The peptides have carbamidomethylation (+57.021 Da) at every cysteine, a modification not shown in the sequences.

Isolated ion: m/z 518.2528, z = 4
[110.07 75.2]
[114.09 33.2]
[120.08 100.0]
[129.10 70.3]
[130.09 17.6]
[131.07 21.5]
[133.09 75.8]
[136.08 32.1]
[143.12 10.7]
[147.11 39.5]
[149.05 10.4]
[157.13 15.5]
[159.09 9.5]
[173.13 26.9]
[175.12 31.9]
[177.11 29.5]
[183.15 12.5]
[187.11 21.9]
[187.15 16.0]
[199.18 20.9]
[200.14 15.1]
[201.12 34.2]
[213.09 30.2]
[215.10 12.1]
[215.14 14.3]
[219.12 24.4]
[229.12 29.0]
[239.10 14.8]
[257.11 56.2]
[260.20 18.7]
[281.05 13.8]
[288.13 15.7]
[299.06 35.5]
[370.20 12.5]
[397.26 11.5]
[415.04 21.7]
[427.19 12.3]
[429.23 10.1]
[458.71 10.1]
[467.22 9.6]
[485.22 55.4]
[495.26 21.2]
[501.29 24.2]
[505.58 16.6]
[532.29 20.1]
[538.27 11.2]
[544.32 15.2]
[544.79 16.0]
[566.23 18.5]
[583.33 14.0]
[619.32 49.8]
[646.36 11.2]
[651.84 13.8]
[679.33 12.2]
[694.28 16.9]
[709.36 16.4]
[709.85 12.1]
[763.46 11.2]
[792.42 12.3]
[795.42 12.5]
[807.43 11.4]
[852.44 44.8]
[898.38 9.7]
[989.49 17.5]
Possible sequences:
  (ac)-VDIDAPDVDVHGPDWHLK - 85%
Modified residues: acetylation on the N-terminus
Calculated monoisotopic mass: 2068.9854 Da
Intensity explained: 38%
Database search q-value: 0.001
Source protein: Neuroblast differentiation-associated protein AHNAK (AHNAK, Q09666)
Species: Homo sapiens
Measured neutral mass: 2068.982 Da
Order not shown by the fragments: V1-D2, P6-D7, V8-D9, P13-W15
Peak identities: 110.07 = immonium H; 114.09 = a(1); 129.10 = y(1)-H2O; 130.09 = y(1)-NH3; 147.11 = y(1); 159.09 = immonium W; 229.12 = a(2); 239.10 = b(2)-H2O; 257.11 = b(2); 260.20 = y(2); 370.20 = b(3); 397.26 = y(3); 427.19 = internal PDVD; 467.22 = b(4)-H2O; 485.22 = b(4); 505.58 = y(13)+++; 544.79 = y(9)++; 651.84 = y(11)++; 795.42 = y(6); 852.44 = y(7); 989.49 = y(8)

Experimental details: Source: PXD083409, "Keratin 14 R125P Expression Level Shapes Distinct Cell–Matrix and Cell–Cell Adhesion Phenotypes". The sample was taken from Homo sapiens. Sample details: material: integrin adhesion complexes from keratinocytes; time: 72 h culture; extract: DTBP-crosslinked integrin adhesion complex isolation, in-gel trypsin digestion. The protein sample was treated with trypsin for digestion. What were the spectra measured on? Q Exactive HF.